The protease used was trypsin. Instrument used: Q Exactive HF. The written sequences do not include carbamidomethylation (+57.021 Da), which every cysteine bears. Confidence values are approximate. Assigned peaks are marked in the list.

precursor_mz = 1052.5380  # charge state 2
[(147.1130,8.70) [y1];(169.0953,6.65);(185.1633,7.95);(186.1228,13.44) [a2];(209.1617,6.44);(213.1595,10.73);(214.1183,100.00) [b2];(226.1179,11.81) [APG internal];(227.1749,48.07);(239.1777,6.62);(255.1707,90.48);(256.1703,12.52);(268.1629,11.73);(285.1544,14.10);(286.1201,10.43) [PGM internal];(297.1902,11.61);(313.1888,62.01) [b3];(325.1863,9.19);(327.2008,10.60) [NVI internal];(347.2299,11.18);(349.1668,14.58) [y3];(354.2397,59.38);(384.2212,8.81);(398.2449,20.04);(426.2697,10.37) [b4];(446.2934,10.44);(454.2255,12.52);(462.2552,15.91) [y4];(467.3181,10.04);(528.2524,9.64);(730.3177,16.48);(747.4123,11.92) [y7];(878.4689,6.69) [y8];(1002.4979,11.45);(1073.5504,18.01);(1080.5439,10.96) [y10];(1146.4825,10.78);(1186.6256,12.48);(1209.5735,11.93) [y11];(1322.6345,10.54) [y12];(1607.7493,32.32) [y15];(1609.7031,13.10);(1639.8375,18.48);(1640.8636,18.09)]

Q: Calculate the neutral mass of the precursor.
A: By the relation M = (m/z − 1.00728) × 2, M is 2103.061 Da.

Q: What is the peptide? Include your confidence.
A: VNVIAPGMIESDMTAILSDK (secure, 99%)

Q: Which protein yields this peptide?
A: 3-oxoacyl-[acyl-carrier-protein] reductase (fabG, A0A0H2UNR2), residues 178 to 197.

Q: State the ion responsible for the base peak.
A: Peak at m/z 214.1183, assigned b2: the first 2 residues (VN), charge 1+.